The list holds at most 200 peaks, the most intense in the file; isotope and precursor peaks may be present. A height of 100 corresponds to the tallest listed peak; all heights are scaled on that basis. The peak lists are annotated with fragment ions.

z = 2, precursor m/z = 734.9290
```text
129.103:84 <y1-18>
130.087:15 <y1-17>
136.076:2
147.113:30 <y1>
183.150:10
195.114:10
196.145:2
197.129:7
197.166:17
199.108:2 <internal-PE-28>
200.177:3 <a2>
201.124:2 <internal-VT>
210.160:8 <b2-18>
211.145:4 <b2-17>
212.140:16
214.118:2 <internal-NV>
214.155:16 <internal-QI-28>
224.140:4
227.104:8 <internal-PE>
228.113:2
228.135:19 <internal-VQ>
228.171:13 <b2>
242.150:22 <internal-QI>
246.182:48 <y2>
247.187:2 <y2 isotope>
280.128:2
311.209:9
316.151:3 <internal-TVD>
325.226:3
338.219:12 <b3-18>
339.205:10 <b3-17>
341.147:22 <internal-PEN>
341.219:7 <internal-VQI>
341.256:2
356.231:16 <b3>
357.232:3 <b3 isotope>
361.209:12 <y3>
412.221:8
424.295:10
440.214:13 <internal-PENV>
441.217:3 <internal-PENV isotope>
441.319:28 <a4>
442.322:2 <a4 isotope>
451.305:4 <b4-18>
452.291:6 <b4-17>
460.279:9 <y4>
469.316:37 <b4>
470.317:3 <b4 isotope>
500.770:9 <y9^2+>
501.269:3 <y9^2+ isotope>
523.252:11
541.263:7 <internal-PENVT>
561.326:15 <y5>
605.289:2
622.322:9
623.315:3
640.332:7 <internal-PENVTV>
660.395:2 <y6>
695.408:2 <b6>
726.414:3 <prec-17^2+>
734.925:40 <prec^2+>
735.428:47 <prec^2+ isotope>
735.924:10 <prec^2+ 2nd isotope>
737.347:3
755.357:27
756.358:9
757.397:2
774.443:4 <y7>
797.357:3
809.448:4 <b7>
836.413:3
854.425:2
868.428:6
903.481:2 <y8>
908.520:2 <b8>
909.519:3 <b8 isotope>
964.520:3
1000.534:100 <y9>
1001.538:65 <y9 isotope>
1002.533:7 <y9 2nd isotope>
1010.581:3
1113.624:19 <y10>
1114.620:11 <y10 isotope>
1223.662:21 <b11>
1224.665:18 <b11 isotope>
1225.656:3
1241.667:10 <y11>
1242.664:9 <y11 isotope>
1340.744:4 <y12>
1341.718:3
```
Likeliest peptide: KVQIPENVTVDVK
Certainty: almost certain
Modifications: none
Theoretical neutral mass: 1467.8297 Da
Explained intensity: 82%
Bonds covered: 12 of 12
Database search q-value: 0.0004
Species: Dictyostelium discoideum
Precursor neutral mass: 1467.843 Da

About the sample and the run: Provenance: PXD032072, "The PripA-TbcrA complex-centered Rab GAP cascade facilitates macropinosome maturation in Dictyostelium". The sample was taken from Dictyostelium discoideum. The peptides result from digestion with trypsin. Acquisition: HCD on Q Exactive.